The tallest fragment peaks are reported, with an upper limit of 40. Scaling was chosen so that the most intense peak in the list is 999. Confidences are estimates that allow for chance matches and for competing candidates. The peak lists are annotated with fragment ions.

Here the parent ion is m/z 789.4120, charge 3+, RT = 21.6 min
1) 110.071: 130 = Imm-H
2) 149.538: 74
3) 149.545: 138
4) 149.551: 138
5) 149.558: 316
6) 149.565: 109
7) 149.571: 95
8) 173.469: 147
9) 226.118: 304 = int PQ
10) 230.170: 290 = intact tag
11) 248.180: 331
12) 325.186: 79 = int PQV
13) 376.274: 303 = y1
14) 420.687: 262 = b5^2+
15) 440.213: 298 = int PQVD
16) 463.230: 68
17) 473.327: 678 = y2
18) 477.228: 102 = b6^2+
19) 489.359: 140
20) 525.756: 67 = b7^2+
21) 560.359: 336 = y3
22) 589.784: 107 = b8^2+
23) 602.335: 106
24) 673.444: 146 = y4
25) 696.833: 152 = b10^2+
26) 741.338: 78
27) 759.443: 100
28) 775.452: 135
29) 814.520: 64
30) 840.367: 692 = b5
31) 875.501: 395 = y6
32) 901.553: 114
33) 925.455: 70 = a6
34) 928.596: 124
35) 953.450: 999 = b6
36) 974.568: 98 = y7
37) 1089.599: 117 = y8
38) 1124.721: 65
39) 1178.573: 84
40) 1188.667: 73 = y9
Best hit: [TMT6plex]-EHNDDIPQVDVSDLSPK[TMT6plex]
Match confidence: 0.99
Chemical formula: C96[13C]8H166N24[15N]2O36 | Explained intensity: 70% | Bonds covered: 11 of 16 | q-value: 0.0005 | Measured neutral mass: 2365.214 Da

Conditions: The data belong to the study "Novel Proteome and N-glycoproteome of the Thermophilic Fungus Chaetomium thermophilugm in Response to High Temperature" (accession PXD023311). The analysed material came from Thermochaetoides thermophila. Experimental condition: strain: CGMCC 3.17990; material: mycelium; medium: CCM medium; time: 3 days growth; temperature: 30, 50 and 55 °C mixed in one TMT set; fraction: 5. Digestion enzyme: trypsin. Spectra were recorded on Q Exactive Plus using HCD fragmentation.